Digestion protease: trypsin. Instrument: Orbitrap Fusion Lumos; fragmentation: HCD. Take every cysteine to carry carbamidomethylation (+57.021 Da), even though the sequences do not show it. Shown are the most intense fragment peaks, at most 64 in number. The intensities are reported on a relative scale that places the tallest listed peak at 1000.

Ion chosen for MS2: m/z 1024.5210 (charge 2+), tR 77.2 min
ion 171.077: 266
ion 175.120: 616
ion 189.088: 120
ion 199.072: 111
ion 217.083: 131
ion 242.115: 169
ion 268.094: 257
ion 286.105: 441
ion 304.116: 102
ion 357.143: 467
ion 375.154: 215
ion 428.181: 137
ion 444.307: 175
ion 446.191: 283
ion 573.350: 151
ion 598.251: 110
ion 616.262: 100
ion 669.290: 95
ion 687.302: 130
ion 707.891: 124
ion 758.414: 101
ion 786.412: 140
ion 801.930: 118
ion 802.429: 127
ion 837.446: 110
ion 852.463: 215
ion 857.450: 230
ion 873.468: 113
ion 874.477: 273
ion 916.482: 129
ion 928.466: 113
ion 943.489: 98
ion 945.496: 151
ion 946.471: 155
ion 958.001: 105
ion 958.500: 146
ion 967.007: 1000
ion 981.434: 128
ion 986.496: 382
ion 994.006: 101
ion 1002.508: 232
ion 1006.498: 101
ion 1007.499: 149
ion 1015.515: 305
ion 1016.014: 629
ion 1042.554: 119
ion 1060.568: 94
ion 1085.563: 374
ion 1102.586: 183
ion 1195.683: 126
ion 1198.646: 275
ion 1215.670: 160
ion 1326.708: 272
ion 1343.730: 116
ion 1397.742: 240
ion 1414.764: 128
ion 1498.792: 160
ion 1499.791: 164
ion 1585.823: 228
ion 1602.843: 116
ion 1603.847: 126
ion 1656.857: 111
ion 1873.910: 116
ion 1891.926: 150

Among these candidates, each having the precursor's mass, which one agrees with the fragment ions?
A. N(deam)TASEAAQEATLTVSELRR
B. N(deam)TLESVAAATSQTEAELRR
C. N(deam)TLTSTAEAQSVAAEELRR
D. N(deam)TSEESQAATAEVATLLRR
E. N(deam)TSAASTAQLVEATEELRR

E

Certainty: confident
Annotation: y1 175.120, a2 189.088, b2-H2O 199.072, b2 217.083, b3-H2O 286.105, b3 304.116, b4-H2O 357.143, b4 375.154, b5-H2O 428.181, y3 444.307, b5 446.191, y4 573.350, b7-H2O 616.262, b8-H2O 687.302, y12²⁺ 707.891, y13²⁺ 758.414, y6-NH3 786.412, y14²⁺ 801.930, y14²⁺+i 802.429, y15²⁺ 837.446, y7-NH3 857.450, y7 874.477, y17²⁺ 916.482, b18-H2O²⁺ 928.466, y18-H2O²⁺ 958.001, y18-NH3²⁺ 958.500, y18²⁺ 967.007, y8-NH3 986.496, p-H2O²⁺ 1015.515, p-NH3²⁺ 1016.014, y9-NH3 1085.563, y9 1102.586, y10-NH3 1198.646, y10 1215.670, y11-NH3 1326.708, y11 1343.730, y12-NH3 1397.742, y12 1414.764, y13-NH3 1498.792, y13-NH3+i 1499.791, y14-NH3 1585.823, y14 1602.843, y14+i 1603.847, y15-NH3 1656.857, b18 1873.910